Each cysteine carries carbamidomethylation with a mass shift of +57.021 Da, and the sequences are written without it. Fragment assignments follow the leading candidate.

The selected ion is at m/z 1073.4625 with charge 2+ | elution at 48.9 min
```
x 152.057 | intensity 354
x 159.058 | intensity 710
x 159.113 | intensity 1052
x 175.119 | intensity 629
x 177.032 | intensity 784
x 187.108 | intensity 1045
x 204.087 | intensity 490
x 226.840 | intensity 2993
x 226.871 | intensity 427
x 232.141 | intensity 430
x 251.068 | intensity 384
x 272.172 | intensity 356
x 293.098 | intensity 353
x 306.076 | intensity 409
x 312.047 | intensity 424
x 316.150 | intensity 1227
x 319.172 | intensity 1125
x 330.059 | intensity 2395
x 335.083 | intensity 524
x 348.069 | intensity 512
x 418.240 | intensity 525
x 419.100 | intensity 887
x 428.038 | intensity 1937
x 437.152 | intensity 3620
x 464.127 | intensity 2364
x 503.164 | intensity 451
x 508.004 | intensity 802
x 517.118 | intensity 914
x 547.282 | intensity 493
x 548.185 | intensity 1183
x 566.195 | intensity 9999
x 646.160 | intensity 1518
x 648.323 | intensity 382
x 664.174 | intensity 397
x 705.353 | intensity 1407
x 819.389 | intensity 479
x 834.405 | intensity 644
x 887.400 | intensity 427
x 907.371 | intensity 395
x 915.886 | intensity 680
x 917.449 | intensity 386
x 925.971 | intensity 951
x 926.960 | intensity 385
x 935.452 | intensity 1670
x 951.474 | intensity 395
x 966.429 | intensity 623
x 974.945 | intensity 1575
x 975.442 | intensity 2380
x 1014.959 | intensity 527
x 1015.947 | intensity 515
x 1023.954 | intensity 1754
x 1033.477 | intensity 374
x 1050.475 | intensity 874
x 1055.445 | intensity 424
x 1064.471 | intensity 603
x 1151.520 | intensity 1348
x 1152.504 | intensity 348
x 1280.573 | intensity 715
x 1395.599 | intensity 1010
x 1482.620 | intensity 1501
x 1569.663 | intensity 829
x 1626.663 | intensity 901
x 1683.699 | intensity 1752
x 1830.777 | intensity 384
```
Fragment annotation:
| m/z | ion |
|---|---|
| 175.119 | y_1+ +R |
| 232.141 | y_2+ +G |
| 319.172 | y_3+ +S |
| 418.240 | y_4+ +V |
| 547.282 | y_5+ +E |
| 648.323 | y_6+ +T |
| 705.353 | y_7+ +G |
| 834.405 | y_8+ +E |
| 935.452 | y_9+ +T |
| 1050.475 | y_10+ +D |
| 1151.520 | y_11+ +T |
| 1280.573 | y_12+ +E |
| 1395.599 | y_13+ +D |
| 1482.620 | y_14+ +S |
| 1569.663 | y_15+ +S |
| 1626.663 | y_16+ +G |
| 1683.699 | y_17+ +G |
| 1830.777 | y_18+ +F |
| 915.886 | y_18++ |
| 187.108 | b_2+ +SV |
| 316.150 | b_3+ +E |
| 917.449 | y_9-H2O+ |
| 907.371 | y_18-NH3++ |
| 159.113 | a_2+ |
| 1064.471 | parent-H2O++ |
Putative IDs:
  SVEFGGSSDETDTEGTEVSGR 0.99
Backbone bonds with an ion: 19 of 20
Precursor neutral mass: 2144.910 Da

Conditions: The sample was sourced from Escherichia coli. Protease for the digest: trypsin. Fragmentation was carried out by HCD.